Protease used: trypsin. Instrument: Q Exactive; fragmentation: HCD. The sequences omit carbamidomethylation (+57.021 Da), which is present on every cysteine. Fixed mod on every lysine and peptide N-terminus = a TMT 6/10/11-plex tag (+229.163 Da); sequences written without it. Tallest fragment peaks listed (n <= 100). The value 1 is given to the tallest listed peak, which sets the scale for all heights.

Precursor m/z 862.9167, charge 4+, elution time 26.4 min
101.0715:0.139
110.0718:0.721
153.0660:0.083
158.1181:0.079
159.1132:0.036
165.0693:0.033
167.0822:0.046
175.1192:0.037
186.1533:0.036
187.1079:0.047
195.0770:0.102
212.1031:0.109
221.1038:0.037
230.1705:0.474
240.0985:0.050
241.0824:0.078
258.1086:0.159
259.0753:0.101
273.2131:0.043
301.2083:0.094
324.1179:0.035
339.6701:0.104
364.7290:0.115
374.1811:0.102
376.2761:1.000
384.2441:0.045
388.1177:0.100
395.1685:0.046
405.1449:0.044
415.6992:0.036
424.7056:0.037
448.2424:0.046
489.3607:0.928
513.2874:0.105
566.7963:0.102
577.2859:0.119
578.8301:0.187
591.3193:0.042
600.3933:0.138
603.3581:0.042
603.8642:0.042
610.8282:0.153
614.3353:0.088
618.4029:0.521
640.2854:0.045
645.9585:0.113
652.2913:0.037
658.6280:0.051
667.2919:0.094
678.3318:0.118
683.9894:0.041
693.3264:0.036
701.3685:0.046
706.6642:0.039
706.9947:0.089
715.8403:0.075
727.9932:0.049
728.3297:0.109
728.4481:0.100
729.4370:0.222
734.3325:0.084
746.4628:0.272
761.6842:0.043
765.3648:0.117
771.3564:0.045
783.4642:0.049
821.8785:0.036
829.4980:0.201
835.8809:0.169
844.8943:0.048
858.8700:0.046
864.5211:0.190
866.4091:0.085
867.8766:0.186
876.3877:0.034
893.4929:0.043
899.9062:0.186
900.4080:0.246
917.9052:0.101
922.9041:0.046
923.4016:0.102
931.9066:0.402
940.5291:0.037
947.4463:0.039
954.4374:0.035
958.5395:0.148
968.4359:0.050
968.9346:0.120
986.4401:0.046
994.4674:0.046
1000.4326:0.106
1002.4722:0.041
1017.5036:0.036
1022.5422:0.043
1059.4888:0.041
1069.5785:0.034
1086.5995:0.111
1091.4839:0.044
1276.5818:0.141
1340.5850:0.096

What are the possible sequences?
AM(ox)ETSTQSSGDHQEQHISVQEM(ox)QELK, near certain

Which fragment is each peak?
m/z 101.0715: imm Q
m/z 110.0718: imm H
m/z 159.1132: internal-SV-CO
m/z 187.1079: internal-SV
m/z 230.1705: cleaved tag
m/z 240.0985: internal-QE-H2O
m/z 258.1086: internal-QE
m/z 273.2131: a1
m/z 301.2083: b1
m/z 364.7290: y4-H2O^2+
m/z 376.2761: y1
m/z 384.2441: b2-CH4SO
m/z 395.1685: internal-HQE
m/z 405.1449: internal-QEM(ox)
m/z 448.2424: b2
m/z 489.3607: y2
m/z 513.2874: b3-CH4SO
m/z 566.7963: y7-H2O^2+
m/z 577.2859: b3
m/z 600.3933: y3-H2O
m/z 614.3353: b4-CH4SO
m/z 618.4029: y3
m/z 667.2919: b16^3+
m/z 678.3318: b4
m/z 701.3685: b5-CH4SO
m/z 728.4481: y4-H2O
m/z 729.4370: y4-NH3
m/z 746.4628: y4
m/z 765.3648: b5
m/z 829.4980: y5-CH4SO
m/z 858.8700: b14-H2O^2+
m/z 866.4091: b6
m/z 867.8766: b14^2+
m/z 893.4929: y5
m/z 922.9041: b15-H2O^2+
m/z 931.9066: b15^2+
m/z 958.5395: y6-CH4SO
m/z 994.4674: b7
m/z 1000.4326: b16^2+
m/z 1017.5036: b8-CH4SO
m/z 1022.5422: y6
m/z 1086.5995: y7-CH4SO
m/z 1091.4839: b18-H2O^2+
m/z 1276.5818: b11-CH4SO
m/z 1340.5850: b11